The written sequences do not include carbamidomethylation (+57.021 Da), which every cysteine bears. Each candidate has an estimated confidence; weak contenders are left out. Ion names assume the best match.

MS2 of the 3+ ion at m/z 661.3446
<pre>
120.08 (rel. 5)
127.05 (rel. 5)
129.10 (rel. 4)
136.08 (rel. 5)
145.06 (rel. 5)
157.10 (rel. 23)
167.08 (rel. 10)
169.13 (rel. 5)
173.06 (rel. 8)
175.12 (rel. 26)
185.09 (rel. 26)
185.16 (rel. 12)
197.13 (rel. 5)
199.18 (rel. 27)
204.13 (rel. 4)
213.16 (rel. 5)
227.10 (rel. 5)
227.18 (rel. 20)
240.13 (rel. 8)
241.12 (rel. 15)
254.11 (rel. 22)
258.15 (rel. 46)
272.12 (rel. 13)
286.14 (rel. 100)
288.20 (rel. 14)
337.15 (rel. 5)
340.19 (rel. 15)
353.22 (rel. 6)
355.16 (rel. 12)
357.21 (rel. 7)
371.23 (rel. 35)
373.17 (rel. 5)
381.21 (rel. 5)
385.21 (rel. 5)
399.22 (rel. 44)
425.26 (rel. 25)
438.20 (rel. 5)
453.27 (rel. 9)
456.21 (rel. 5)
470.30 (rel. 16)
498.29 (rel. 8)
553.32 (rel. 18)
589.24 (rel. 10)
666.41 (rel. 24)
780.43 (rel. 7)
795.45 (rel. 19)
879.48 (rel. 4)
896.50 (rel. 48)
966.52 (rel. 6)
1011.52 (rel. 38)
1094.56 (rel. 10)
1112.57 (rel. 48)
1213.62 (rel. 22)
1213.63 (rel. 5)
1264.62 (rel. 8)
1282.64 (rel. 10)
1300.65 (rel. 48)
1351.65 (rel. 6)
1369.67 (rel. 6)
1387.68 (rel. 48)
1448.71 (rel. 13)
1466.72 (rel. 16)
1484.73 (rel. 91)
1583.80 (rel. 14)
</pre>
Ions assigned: [(145.06, "a2"), (157.10, "internal PS-CO"), (167.08, "internal PS-H2O"), (169.13, "internal VP-CO"), (173.06, "b2"), (175.12, "y1"), (185.09, "internal PS"), (185.16, "internal LV-CO"), (197.13, "internal VP"), (199.18, "internal LL-CO"), (213.16, "internal LV"), (227.18, "internal LL"), (254.11, "internal PSS-H2O"), (258.15, "a3"), (272.12, "internal PSS"), (286.14, "b3"), (288.20, "y2"), (371.23, "a4"), (373.17, "internal PSST"), (381.21, "b4-H2O"), (399.22, "b4"), (425.26, "y3"), (470.30, "a5"), (498.29, "b5"), (553.32, "y4"), (666.41, "y5"), (795.45, "y6"), (896.50, "y7"), (1011.52, "y8"), (1094.56, "y9-H2O"), (1112.57, "y9"), (1213.62, "y10"), (1282.64, "y11-H2O"), (1300.65, "y11"), (1369.67, "y12-H2O"), (1387.68, "y12"), (1466.72, "y13-H2O"), (1484.73, "y13"), (1583.80, "y14")]
Putative peptide: N[+0.9840]GLLVPSSTTDTELQHIR - 0.45; or N[+0.9840]GLIVPSSTTDTELQHIR - 0.45
The I/L forms fit the peaks equally well.

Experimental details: Organisms in this study: Spodoptera frugiperda and Trichoplusia ni. Conditions of this sample: strain: Sf21; material: cells; extract: tryptic peptides, high pH reversed-phase prefractionated; method: MaxQuant Andromeda peak list, HCD FTMS. Digestion of the proteins employed trypsin. The peak lists were processed by MaxQuant, which moves fragments of known charge to their 1+ m/z.